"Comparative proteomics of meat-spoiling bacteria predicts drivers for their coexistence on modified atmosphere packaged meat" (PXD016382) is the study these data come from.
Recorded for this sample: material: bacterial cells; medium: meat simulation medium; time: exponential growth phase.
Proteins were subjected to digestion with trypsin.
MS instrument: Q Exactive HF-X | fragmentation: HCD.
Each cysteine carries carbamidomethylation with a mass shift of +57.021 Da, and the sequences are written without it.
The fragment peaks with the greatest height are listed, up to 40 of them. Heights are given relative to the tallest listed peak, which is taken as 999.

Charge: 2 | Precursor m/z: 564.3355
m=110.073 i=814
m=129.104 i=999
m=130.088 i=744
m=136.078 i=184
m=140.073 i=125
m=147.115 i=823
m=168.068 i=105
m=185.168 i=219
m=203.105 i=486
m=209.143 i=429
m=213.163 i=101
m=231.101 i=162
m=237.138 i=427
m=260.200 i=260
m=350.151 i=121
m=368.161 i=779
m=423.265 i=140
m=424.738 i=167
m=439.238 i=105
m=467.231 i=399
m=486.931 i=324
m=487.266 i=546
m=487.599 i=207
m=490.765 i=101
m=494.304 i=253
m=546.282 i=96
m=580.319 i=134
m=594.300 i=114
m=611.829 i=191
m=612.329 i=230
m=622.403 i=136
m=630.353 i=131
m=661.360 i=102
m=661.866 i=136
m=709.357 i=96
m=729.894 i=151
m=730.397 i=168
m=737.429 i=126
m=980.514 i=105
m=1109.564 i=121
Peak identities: 130.09 -> y1-17; 147.12 -> y1; 260.20 -> y2; 612.33 -> y6-18; 630.35 -> y6
Top hit: KGVNVPN[Deamidated]ASIK - 35%